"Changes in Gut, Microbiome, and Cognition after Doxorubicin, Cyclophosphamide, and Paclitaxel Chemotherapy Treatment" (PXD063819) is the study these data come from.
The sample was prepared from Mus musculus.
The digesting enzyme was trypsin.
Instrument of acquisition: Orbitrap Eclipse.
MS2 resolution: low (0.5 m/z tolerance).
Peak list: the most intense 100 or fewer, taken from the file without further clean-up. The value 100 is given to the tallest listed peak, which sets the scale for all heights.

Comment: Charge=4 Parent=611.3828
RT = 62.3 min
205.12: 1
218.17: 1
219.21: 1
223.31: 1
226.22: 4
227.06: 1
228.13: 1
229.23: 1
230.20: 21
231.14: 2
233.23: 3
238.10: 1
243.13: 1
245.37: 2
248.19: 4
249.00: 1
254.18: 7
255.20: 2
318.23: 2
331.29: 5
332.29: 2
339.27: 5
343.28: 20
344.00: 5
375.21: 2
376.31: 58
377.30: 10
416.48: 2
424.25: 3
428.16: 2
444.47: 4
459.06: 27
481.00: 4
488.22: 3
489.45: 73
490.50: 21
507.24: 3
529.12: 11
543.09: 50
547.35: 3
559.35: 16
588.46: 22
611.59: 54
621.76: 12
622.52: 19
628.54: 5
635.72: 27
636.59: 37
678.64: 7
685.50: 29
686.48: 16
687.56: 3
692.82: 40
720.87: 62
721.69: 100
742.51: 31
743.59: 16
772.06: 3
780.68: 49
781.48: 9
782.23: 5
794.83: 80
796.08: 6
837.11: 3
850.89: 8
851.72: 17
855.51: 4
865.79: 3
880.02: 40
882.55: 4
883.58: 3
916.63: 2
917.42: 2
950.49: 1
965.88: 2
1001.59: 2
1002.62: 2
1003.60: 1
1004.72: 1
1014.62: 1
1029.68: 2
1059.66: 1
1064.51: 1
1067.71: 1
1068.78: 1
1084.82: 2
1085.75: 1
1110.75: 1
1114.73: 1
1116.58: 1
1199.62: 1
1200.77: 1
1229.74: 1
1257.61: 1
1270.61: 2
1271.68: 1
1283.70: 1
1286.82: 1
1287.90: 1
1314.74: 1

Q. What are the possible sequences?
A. [TMT6plex]-TIDK[TMT6plex]PAWLGFLGPVIK[TMT6plex], very strong, 99%

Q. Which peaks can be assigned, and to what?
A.
* 331.29 = b1+
* 343.28 = y4++
* 376.31 = y1+
* 377.30 = y1+ isotope
* 444.47 = b2+
* 459.06 = b4++
* 489.45 = y2+
* 490.50 = y2+ isotope
* 543.09 = b6++
* 559.35 = b3+
* 588.46 = y3+
* 635.72 = b7++
* 685.50 = y4+
* 686.48 = y4+ isotope
* 692.82 = b8++
* 720.87 = b9++
* 742.51 = y5+
* 743.59 = y5+ isotope
* 794.83 = b10++
* 855.51 = y6+
* 880.02 = b12++
* 916.63 = b4+

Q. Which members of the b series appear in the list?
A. b1, b2, b3, b4, b6, b7, b8, b9, b10 and b12.